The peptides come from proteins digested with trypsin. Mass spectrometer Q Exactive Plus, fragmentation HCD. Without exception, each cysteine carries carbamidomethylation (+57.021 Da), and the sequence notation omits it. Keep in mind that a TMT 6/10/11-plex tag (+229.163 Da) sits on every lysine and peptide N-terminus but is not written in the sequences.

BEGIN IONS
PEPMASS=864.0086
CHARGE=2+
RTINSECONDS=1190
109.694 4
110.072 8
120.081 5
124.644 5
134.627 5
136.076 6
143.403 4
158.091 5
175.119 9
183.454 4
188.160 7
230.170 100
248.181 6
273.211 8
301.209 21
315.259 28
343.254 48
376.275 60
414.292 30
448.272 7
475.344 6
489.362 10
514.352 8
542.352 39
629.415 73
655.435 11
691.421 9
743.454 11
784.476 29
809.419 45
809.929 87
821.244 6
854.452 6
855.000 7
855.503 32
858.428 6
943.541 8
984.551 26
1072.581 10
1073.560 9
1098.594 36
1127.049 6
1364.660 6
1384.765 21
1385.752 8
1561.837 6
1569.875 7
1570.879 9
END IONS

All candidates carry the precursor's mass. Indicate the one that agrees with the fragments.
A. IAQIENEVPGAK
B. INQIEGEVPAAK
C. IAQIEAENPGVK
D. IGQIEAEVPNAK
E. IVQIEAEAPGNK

Answer: C
Totals of matched b and y ions: 9 for A, 3 for B, 15 for C, 3 for D and 3 for E.

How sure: almost certain, 99%
Marked peaks: whole tag (230.170), a1 (315.259), b1 (343.254), y1 (376.275), b2 (414.292), y2 (475.344), a3 (514.352), b3 (542.352), y4 (629.415), b4 (655.435), y5 (743.454), b5 (784.476), p-H2O²⁺ (855.000), b6 (855.503), y7 (943.541), b7 (984.551), y8 (1072.581), b8 (1098.594), y11 (1384.765)